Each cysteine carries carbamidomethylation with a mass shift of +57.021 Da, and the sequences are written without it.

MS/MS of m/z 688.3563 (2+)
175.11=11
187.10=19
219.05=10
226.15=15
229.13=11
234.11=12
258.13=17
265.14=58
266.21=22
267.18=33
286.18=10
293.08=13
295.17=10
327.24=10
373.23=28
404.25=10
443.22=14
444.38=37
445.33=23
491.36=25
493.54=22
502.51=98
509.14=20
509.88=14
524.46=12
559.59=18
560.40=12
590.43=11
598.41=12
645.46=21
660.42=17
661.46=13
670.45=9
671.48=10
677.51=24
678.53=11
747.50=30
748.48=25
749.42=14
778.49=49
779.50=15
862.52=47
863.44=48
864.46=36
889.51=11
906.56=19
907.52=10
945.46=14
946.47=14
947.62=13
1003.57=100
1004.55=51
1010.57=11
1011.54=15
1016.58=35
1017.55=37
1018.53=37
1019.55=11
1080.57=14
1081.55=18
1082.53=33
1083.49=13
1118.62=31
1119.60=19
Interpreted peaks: 234.11 -> y2 +SK, 404.25 -> y4 +GL, 491.36 -> y5 +S, 590.43 -> y6 +V, 677.51 -> y7 +S, 778.49 -> y8 +T, 906.56 -> y9 +Q, 1003.57 -> y10 +P, 502.51 -> y10²⁺, 1118.62 -> y11 +D, 258.13 -> b3 +SGI, 373.23 -> b4 +D, 598.41 -> b6 +PQ, 660.42 -> y7-NH3, 889.51 -> y9-NH3, 1011.54 -> b11-H2O, 678.53 -> y7 iso1, 779.50 -> y8 iso1, 907.52 -> y9 iso1, 1004.55 -> y10 iso1, 1119.60 -> y11 iso1
Best hit: SGIDPQTSVSGLSK (99%)
Calculated mass: 1374.6991 Da
Precursor mass error: -0.7 ppm
Intensity explained: 39%
Bonds covered: 9 of 13
Precursor neutral mass: 1374.698 Da
Stretches of unproven order: S1-I3, G11-L12, S13-K14

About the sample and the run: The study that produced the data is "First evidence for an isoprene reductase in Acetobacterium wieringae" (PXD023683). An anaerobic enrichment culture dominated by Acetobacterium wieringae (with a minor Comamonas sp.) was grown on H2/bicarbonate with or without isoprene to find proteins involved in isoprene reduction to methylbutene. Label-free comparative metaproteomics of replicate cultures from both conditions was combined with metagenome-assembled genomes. Sample conditions: organism: enrichment culture (Acetobacterium wieringae and Comamonas sp.); material: cells; medium: H2/bicarbonate minimal medium; treatment: isoprene; time: 10 days. Digestion: trypsin. Peptides were fragmented with HCD and the spectra were recorded on Orbitrap Fusion Lumos. Expect fragment mass errors of up to 0.5 m/z.